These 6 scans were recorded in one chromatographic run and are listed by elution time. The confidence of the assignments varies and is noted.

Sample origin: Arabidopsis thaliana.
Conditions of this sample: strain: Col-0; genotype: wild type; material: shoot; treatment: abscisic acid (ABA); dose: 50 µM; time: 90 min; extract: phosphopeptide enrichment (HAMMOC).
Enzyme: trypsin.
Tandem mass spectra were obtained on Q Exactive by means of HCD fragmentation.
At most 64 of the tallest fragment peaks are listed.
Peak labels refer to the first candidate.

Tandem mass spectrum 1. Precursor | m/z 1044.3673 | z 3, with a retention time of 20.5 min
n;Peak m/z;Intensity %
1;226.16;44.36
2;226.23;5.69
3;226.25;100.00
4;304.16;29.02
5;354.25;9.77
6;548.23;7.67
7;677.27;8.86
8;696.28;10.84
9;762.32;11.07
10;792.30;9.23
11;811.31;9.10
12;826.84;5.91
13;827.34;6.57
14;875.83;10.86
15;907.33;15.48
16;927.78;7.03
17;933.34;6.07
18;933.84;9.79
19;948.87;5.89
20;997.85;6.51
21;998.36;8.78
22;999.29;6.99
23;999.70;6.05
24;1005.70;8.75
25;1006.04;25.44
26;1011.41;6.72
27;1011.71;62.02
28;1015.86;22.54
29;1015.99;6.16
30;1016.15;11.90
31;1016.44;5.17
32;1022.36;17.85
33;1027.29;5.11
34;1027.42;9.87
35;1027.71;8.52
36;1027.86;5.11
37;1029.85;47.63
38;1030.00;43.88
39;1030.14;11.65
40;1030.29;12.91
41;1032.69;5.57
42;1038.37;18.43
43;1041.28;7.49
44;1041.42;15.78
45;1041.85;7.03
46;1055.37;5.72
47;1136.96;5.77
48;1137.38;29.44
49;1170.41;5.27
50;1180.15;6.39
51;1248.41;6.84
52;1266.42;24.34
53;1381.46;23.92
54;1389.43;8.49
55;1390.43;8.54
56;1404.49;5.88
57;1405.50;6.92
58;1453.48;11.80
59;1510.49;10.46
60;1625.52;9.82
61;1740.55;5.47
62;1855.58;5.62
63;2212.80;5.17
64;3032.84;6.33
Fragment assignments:
m/z 304.16: y2 +ER
m/z 548.23: y4 +ED
m/z 677.27: y5 +E
m/z 792.30: y6 +D
m/z 907.33: y7 +D
m/z 1022.36: y8 +D
m/z 1137.38: y9 +D
m/z 1266.42: y10 +E
m/z 1381.46: y11 +D
m/z 1510.49: y12 +E
m/z 1625.52: y13 +D
m/z 1740.55: y14 +D
m/z 1855.58: y15 +D
m/z 1389.43: y23++
m/z 1453.48: y24++ +K
m/z 226.16: b2 +KP
m/z 354.25: b3 +K
m/z 696.28: b12++
m/z 811.31: b14++ +DD
m/z 875.83: b15++ +E
m/z 933.34: b16++ +D
m/z 997.85: b17++ +E
m/z 1055.37: b18++ +D
m/z 1170.41: b20++ +DD
m/z 1248.41: y10-H2O
m/z 1404.49: y24-H3PO4++
m/z 762.32: b14-H3PO4++
m/z 826.84: b15-H3PO4++
m/z 948.87: b17-H3PO4++
m/z 1011.71: parent-H3PO4+++
m/z 1038.37: parent-H2O+++
m/z 827.34: b15-H3PO4++ 13C
m/z 933.84: b16++ 13C
Leading candidate: KPKPGNQS[Phospho]DEDDDDEDEDDDDEEDER
Estimated confidence: 0.90
Runners-up: PKKPGNQS[Phospho]DEDDDDEDEDDDDEEDER (0.05)
These differ by one swap of neighbours.
Molecular formula: C116H172N33O67P
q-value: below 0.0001
Neutral mass: 3130.080 Da
Residues whose order the peaks leave open: K1-P2, P4-D11, E23-D24, E25-R26

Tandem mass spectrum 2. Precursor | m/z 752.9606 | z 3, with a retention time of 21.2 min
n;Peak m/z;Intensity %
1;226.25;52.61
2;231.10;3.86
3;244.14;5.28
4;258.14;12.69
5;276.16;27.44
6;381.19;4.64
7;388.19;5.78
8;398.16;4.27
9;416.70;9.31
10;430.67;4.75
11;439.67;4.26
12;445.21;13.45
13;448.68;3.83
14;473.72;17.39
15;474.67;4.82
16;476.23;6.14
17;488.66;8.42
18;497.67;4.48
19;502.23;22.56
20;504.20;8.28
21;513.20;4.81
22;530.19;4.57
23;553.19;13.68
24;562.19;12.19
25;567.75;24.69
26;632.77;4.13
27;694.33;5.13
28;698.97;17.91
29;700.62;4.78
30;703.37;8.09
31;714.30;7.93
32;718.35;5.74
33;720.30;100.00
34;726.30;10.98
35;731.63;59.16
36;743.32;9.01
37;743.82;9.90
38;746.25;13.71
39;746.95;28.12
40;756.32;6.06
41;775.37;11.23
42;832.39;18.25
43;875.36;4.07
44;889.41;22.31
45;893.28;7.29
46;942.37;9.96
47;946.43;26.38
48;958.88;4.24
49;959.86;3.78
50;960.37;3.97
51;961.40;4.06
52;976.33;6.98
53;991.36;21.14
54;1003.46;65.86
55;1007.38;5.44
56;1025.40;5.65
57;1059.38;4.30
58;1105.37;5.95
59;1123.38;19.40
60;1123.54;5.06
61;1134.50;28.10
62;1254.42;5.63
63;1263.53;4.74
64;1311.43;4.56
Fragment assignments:
m/z 276.16: y2 +EK
m/z 718.35: y7
m/z 775.37: y8 +G
m/z 388.19: y8++
m/z 832.39: y9 +G
m/z 416.70: y9++
m/z 889.41: y10 +G
m/z 445.21: y10++
m/z 946.43: y11 +G
m/z 473.72: y11++
m/z 1003.46: y12 +G
m/z 502.23: y12++
m/z 1134.50: y13 +M
m/z 567.75: y13++
m/z 756.32: y16++ +M[Oxidation]TE
m/z 244.14: b2 +SR
m/z 746.25: b6
m/z 893.28: b7 +M[Oxidation]
m/z 497.67: b8++ +T
m/z 1123.38: b9 +E
m/z 562.19: b9++
m/z 1254.42: b10 +M
m/z 1311.43: b11 +G
m/z 991.36: b20++
m/z 258.14: y2-H2O
m/z 476.23: b4-H3PO4
m/z 398.16: b7-H3PO4++
m/z 976.33: b8-H2O
m/z 448.68: b8-H3PO4++
m/z 488.66: b8-H2O++
m/z 1025.40: b9-H3PO4
m/z 1059.38: b9-CH4SO
m/z 1105.37: b9-H2O
m/z 513.20: b9-H3PO4++
m/z 553.19: b9-H2O++
m/z 942.37: b20-H3PO4++
m/z 720.30: parent-H3PO4+++
m/z 731.63: parent-CH4SO+++
m/z 746.95: parent-H2O+++
m/z 231.10: internal TE
Leading candidate: SRS[Phospho]YGDM[Oxidation]TEMGGGGGGGGRDEK
Estimated confidence: 0.95
Molecular formula: C83H134N29O39PS2
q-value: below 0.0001
Neutral mass: 2255.860 Da
Residues whose order the peaks leave open: S1-R2, S3-D6, G16-D20, E21-K22

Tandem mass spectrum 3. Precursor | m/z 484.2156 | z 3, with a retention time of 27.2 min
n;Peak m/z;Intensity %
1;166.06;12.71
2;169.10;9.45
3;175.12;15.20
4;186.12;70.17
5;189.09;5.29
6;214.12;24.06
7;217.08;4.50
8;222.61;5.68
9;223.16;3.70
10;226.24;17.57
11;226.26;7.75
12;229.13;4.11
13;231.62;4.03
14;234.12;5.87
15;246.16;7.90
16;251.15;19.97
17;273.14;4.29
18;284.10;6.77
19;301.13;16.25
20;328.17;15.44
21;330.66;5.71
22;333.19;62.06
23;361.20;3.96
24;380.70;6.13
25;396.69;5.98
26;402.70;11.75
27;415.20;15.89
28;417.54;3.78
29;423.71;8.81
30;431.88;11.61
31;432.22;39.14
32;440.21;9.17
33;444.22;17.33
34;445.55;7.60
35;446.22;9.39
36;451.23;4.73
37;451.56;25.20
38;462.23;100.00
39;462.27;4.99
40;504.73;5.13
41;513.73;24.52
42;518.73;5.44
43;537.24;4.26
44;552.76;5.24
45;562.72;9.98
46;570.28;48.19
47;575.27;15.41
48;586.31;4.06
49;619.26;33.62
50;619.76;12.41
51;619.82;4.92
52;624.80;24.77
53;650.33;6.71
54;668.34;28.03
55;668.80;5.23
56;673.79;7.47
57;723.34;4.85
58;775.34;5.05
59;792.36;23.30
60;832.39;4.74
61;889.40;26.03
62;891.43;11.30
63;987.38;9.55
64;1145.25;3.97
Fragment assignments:
m/z 175.12: y1 +R
m/z 246.16: y2 +A
m/z 333.19: y3 +S
m/z 462.23: y4 +E
m/z 231.62: y4++
m/z 987.38: y9
m/z 562.72: y10++ +H
m/z 619.26: y11++ +I
m/z 668.80: y12++ +V
m/z 214.12: b2 +NV
m/z 723.34: b7
m/z 229.13: y2-NH3
m/z 444.22: y4-H2O
m/z 222.61: y4-H2O++
m/z 832.39: y8-H3PO4
m/z 889.40: y9-H3PO4
m/z 513.73: y10-H3PO4++
m/z 570.28: y11-H3PO4++
m/z 792.36: b8-H3PO4
m/z 396.69: b8-H3PO4++
m/z 891.43: b9-H3PO4
m/z 446.22: b9-H3PO4++
m/z 186.12: a2
m/z 451.56: parent-H3PO4+++
m/z 189.09: internal ES-CO
m/z 217.08: internal ES
m/z 223.16: internal IH-CO
m/z 251.15: internal IH
Leading candidate: NVIHGSDS[Phospho]VESAR
Estimated confidence: 0.90
Runners-up: NVIHGS[Phospho]DSVESAR (0.10)
The site of the modification is ambiguous.
Molecular formula: C55H92N19O25P
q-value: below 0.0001
Protein match: Nucleoside diphosphate kinase 1 (NDK1, P39207)
Neutral mass: 1449.625 Da
Residues whose order the peaks leave open: G5-D7, S8-V9

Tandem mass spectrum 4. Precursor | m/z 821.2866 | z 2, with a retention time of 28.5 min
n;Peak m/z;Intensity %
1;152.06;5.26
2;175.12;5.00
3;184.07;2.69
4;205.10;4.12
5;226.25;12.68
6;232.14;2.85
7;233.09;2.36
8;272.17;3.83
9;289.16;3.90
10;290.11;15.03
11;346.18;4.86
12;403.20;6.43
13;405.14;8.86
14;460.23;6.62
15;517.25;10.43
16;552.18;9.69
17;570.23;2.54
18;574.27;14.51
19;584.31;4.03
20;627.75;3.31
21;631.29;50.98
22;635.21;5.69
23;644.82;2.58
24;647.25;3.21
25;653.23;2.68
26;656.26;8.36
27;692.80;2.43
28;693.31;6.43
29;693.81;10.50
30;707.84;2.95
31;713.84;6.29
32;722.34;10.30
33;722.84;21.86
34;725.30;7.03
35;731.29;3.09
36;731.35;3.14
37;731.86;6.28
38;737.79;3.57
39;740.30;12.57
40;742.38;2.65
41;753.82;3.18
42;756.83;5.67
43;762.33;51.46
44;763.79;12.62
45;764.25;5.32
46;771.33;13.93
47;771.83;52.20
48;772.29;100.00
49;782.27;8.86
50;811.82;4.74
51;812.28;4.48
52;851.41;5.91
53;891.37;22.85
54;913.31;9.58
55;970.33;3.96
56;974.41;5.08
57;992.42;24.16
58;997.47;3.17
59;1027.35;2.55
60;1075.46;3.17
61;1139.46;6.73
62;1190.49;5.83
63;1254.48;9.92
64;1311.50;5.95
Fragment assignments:
m/z 175.12: y1 +R
m/z 232.14: y2 +G
m/z 289.16: y3 +G
m/z 346.18: y4 +G
m/z 403.20: y5 +G
m/z 460.23: y6 +G
m/z 517.25: y7 +G
m/z 574.27: y8 +G
m/z 631.29: y9 +G
m/z 762.33: y10 +M
m/z 891.37: y11 +E
m/z 992.42: y12 +T
m/z 1139.46: y13 +M[Oxidation]
m/z 570.23: y13++
m/z 1254.48: y14 +D
m/z 627.75: y14++
m/z 1311.50: y15 +G
m/z 656.26: y15++
m/z 737.79: y16++ +Y
m/z 974.41: y12-H2O
m/z 1075.46: y13-CH4SO
m/z 1190.49: y14-CH4SO
m/z 647.25: y15-H2O++
m/z 233.09: b2-H3PO4
m/z 290.11: b3-H3PO4
m/z 405.14: b4-H3PO4
m/z 552.18: b5-H3PO4
m/z 653.23: b6-H3PO4
m/z 782.27: b7-H3PO4
m/z 913.31: b8-H3PO4
m/z 970.33: b9-H3PO4
m/z 1027.35: b10-H3PO4
m/z 772.29: parent-H3PO4++
m/z 812.28: parent-H2O++
Leading candidate: S[Phospho]YGDM[Oxidation]TEMGGGGGGGGR
Estimated confidence: 0.99
Molecular formula: C59H93N20O29PS2
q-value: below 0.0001
Neutral mass: 1640.559 Da
Residues whose order the peaks leave open: none

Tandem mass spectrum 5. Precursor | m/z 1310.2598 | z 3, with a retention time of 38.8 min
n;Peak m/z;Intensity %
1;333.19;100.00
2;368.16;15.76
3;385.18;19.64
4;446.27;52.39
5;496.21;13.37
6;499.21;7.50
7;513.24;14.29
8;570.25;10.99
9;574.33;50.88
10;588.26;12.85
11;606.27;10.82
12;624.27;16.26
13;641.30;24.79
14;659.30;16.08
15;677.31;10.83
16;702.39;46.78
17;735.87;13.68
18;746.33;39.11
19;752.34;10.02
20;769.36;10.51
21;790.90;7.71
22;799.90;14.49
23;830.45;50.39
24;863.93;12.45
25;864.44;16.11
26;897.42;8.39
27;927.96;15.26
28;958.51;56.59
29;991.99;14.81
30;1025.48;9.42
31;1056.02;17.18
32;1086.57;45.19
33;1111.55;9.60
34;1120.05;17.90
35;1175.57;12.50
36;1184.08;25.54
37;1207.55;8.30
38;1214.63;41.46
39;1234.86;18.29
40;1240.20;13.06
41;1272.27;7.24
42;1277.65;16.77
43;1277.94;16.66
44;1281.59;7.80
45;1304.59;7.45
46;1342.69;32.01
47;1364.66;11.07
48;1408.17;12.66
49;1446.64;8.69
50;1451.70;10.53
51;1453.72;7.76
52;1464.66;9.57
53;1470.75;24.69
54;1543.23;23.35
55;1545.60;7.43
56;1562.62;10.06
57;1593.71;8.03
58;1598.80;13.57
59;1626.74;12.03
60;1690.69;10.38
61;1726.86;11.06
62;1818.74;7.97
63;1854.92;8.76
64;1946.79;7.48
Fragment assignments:
m/z 333.19: y3 +ASR
m/z 446.27: y4 +L
m/z 574.33: y5 +Q
m/z 702.39: y6 +Q
m/z 830.45: y7 +Q
m/z 958.51: y8 +Q
m/z 1086.57: y9 +Q
m/z 1214.63: y10 +Q
m/z 1342.69: y11 +Q
m/z 1470.75: y12 +Q
m/z 735.87: y12++
m/z 1598.80: y13 +Q
m/z 799.90: y13++
m/z 1726.86: y14 +Q
m/z 863.93: y14++
m/z 1854.92: y15 +Q
m/z 927.96: y15++
m/z 991.99: y16++ +Q
m/z 1056.02: y17++ +Q
m/z 1120.05: y18++ +Q
m/z 1184.08: y19++ +Q
m/z 1543.23: y27++
m/z 1626.74: y28++ +S[Phospho]
m/z 606.27: b7
m/z 677.31: b8 +A
m/z 1562.62: b17
m/z 1690.69: b18 +Q
m/z 1818.74: b19 +Q
m/z 1946.79: b20 +Q
m/z 1453.72: y12-NH3
m/z 790.90: y13-H2O++
m/z 1111.55: y18-NH3++
m/z 1175.57: y19-NH3++
m/z 588.26: b7-H2O
m/z 659.30: b8-H2O
m/z 746.33: b9-H3PO4
m/z 1464.66: b17-H3PO4
m/z 1304.59: parent-NH3+++
m/z 385.18: internal QQQ
m/z 513.24: internal QQQQ
m/z 864.44: y14++ 13C
Leading candidate: TASTSSAAS[Phospho]PSSSSSSVQQQQQQQQQQQQQQQLASR
Estimated confidence: 0.65
Runners-up: TASTSSAASPSS[Phospho]SSSSVQQQQQQQQQQQQQQQLASR (0.05); TASTSSAASPSSS[Phospho]SSSVQQQQQQQQQQQQQQQLASR (0.05); TASTSSAASPSSSS[Phospho]SSVQQQQQQQQQQQQQQQLASR (0.05)
The site of the modification is ambiguous.
Neutral mass: 3927.758 Da

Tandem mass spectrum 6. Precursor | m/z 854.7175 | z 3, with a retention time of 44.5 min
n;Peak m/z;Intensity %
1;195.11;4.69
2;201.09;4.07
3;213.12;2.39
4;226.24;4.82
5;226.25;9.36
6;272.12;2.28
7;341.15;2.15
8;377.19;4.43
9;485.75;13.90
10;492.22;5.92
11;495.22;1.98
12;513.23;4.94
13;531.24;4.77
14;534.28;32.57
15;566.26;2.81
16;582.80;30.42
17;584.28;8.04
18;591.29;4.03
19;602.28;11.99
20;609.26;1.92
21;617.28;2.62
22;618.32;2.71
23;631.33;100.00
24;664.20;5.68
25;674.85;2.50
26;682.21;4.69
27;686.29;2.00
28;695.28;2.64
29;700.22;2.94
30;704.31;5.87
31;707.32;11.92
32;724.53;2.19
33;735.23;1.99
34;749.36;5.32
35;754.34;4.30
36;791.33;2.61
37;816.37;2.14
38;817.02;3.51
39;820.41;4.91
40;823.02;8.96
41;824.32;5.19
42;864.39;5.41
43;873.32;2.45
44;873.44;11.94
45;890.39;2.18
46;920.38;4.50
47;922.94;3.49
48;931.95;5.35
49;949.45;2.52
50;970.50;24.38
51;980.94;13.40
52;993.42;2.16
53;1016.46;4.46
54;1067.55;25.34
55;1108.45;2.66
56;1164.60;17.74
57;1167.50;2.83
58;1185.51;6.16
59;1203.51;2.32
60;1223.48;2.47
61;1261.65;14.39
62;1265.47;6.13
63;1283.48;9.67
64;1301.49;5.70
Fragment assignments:
m/z 618.32: y6
m/z 873.44: y9 +PSA
m/z 970.50: y10 +P
m/z 485.75: y10++
m/z 1067.55: y11 +P
m/z 534.28: y11++
m/z 1164.60: y12 +P
m/z 582.80: y12++
m/z 1261.65: y13 +P
m/z 631.33: y13++
m/z 674.85: y14++ +S
m/z 980.94: y20++
m/z 1016.46: y21++ +A
m/z 201.09: b2 +AE
m/z 272.12: b3 +A
m/z 531.24: b6 +TSA
m/z 602.28: b7 +A
m/z 1301.49: b14
m/z 931.95: y20-H3PO4++
m/z 513.23: b6-H2O
m/z 1203.51: b14-H3PO4
m/z 1283.48: b14-H2O
m/z 195.11: internal PP
Leading candidate: AEATSAAPSSS[Phospho]SSSPPPPPSASGPTTR
Estimated confidence: 0.25
Runners-up: AEATSAAPSSSS[Phospho]SSPPPPPSASGPTTR (0.25); AEATSAAPSS[Phospho]SSSSPPPPPSASGPTTR (0.20); AEATSAAPS[Phospho]SSSSSPPPPPSASGPTTR (0.15)
The site of the modification is ambiguous.
Neutral mass: 2561.131 Da